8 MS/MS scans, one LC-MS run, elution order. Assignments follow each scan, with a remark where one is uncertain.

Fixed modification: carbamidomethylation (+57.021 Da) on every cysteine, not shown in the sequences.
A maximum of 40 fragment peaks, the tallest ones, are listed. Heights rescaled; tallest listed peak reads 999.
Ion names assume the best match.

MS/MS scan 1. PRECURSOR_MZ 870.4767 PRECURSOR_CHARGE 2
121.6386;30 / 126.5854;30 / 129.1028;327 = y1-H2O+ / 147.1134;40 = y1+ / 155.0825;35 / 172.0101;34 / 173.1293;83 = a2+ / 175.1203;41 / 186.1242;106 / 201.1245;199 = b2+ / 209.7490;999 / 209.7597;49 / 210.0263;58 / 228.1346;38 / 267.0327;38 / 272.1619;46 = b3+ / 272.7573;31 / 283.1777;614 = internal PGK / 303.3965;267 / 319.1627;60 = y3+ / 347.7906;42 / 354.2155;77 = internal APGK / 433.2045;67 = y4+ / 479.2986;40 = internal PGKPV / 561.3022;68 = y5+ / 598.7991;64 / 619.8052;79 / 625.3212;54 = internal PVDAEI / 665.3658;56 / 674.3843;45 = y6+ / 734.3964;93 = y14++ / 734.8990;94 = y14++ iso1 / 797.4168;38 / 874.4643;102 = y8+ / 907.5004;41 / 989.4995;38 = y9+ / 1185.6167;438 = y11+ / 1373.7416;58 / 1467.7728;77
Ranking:
1. SLAPGKPVDAEIKNGDK with an M+1 precursor (very high)
Modifications: none; Share of listed intensity explained: 53%

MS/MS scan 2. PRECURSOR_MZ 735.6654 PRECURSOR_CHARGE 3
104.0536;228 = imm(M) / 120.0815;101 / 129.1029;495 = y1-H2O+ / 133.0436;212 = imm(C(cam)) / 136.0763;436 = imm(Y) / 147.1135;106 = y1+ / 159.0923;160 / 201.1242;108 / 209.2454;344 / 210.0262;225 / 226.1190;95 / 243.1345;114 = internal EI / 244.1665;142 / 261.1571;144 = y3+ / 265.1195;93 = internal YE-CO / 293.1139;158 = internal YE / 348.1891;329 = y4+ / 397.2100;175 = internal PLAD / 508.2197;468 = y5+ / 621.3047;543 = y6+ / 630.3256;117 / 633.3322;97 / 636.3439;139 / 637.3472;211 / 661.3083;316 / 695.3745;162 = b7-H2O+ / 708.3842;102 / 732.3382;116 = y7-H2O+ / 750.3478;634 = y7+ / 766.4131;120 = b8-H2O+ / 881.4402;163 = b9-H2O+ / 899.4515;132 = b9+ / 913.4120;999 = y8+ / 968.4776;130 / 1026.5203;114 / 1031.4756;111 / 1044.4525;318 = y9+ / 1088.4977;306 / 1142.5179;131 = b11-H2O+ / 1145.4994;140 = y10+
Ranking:
1. EGSTKPLADCTMYEICSGGK with an M+1 precursor (very high)
Modifications: only the fixed ones; Share of listed intensity explained: 69%

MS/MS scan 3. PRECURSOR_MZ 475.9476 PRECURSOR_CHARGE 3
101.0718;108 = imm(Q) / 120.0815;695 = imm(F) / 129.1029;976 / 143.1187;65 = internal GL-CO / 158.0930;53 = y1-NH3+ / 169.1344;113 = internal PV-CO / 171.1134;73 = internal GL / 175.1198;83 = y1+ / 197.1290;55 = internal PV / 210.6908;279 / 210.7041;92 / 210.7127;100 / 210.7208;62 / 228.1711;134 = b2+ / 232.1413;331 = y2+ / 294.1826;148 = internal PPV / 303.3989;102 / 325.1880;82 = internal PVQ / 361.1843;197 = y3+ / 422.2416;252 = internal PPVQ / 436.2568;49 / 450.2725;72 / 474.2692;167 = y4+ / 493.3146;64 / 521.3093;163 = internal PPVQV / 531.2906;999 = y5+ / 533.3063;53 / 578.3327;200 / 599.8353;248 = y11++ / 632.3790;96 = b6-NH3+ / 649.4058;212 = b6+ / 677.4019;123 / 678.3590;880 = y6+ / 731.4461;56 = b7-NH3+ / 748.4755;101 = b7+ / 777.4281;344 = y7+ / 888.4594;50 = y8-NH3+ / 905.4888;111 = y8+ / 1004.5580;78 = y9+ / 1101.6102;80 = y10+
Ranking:
1. VKPPVQVFGLEGR (very high)
Modifications: none; Share of listed intensity explained: 73%

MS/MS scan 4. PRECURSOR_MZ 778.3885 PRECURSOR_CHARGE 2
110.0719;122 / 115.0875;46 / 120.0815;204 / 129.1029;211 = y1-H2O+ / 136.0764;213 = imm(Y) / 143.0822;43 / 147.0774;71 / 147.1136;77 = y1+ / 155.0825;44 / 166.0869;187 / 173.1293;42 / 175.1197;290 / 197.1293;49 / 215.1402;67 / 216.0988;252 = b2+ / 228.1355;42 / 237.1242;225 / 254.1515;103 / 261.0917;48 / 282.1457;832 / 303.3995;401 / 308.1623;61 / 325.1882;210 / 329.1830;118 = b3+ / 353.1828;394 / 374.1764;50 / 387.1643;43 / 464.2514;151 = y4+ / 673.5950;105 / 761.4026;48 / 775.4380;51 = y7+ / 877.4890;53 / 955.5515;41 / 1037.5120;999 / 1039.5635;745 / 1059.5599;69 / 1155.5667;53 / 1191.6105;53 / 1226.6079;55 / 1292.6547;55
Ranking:
1. TNLAM(ox)MTPTLPGYK with an M+2 precursor (very low)
2. TNLAMM(ox)TPTLPGYK with an M+2 precursor (very low)

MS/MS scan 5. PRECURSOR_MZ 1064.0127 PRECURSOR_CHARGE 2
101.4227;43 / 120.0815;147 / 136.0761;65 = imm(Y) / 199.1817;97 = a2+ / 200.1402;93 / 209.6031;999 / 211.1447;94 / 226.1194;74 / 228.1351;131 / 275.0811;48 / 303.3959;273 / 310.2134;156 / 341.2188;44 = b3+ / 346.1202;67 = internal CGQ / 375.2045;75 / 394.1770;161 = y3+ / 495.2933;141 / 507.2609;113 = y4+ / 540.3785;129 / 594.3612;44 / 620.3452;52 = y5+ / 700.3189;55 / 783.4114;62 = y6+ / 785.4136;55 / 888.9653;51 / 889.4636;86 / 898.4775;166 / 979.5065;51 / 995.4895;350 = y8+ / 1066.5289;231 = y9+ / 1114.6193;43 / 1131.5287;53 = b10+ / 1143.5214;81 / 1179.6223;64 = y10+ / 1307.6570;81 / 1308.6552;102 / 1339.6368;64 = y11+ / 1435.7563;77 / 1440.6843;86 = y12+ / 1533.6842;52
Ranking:
1. LINCGQTCIAPDYILCSK with an M+1 precursor (very high)
Modifications: only the fixed ones; Share of listed intensity explained: 31%

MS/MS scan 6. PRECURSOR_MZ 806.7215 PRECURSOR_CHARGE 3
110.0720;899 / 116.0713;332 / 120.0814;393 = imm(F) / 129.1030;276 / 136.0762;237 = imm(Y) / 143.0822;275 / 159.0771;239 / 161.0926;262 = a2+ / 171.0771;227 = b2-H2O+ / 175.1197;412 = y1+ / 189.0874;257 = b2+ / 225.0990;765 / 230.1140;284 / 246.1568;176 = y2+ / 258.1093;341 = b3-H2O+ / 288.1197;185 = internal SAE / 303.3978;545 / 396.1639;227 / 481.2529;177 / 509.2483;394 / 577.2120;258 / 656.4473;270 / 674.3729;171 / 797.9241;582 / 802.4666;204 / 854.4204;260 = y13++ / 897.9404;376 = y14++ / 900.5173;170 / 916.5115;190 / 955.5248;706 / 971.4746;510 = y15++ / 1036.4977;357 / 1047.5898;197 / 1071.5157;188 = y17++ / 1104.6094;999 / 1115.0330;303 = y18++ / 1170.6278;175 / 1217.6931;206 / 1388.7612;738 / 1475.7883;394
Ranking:
1. STSAEFSYVEDIEEREWLAR with an M+1 precursor (high)
Modifications: none; Share of listed intensity explained: 29%

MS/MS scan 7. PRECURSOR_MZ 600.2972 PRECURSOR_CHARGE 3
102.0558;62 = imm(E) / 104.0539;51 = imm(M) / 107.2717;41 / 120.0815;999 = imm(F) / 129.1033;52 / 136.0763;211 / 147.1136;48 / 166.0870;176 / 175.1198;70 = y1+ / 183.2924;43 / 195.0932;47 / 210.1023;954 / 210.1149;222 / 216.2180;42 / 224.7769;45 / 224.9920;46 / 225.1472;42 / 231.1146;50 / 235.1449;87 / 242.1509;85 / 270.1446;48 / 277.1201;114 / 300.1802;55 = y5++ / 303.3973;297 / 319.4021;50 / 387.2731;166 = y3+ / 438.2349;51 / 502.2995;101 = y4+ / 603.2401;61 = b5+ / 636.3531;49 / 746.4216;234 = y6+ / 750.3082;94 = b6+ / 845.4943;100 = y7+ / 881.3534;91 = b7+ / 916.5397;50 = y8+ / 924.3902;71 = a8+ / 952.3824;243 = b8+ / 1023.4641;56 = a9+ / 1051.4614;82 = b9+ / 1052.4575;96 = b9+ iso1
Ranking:
1. DESRDFMAVFPDLVR with an M+2 precursor (very high)
Modifications: none; Share of listed intensity explained: 49%

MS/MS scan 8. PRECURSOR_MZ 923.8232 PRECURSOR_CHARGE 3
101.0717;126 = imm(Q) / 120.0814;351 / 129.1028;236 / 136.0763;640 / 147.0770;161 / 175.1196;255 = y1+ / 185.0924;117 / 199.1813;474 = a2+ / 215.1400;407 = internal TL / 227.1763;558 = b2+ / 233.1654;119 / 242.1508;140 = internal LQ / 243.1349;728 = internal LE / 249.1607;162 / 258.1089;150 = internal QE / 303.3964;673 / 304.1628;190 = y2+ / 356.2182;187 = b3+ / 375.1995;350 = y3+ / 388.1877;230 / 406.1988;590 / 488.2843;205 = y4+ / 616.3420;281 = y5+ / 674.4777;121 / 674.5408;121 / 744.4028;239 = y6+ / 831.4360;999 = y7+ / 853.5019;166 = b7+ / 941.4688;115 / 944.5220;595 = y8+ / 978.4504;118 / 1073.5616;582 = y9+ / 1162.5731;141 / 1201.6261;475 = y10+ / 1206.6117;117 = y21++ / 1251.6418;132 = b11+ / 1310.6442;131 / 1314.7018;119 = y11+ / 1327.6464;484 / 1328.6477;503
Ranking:
1. ILEPMRLPEGDTTLQEISQQLAER with an M+2 precursor (very high)
Modifications: none; Share of listed intensity explained: 60%

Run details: This sample is of Drosophila melanogaster origin. Cleaved with trypsin. Fragmentation used: HCD.